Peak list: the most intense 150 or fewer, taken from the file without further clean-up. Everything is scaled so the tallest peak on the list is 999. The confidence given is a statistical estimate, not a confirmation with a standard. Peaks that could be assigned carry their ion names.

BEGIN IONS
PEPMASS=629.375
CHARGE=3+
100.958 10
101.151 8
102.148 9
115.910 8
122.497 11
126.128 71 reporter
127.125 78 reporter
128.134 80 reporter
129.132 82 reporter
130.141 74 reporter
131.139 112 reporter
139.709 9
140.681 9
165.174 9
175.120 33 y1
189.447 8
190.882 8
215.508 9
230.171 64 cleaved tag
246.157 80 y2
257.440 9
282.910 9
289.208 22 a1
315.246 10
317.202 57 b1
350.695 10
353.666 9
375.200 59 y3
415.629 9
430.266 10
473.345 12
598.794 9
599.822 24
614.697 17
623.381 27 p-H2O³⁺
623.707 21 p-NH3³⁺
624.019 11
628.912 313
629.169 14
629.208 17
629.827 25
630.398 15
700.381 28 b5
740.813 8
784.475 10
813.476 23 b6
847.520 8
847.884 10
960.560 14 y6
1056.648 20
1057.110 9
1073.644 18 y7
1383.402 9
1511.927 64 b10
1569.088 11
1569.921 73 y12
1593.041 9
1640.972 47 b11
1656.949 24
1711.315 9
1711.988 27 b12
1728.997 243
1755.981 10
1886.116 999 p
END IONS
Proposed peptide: (+229.16)-SPNTAILIK(+229.16)DEAR (prob. 99%)
Modified residues: a TMT 6/10/11-plex tag on the N-terminus and a TMT 6/10/11-plex tag on K9
Chemical formula: C77[13C]8H146N20[15N]2O25
Intensity explained: 68%
Backbone bonds with an ion: 7 of 12
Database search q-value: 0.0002
Precursor neutral mass: 1885.103 Da
Residues the ladder does not order: P2-A5, I8-D10

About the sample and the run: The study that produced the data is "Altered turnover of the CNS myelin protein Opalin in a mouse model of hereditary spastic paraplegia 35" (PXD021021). Organism(s): Mus musculus. Recorded for this sample: material: brain myelin; mixed conditions: wild type and FA2H knockout at 6, 13 and 17 months. For digestion, trypsin was used. Mass spectrometer: LTQ Orbitrap Velos. Fragment peaks have been charge-reduced to 1+ wherever their charge could be determined.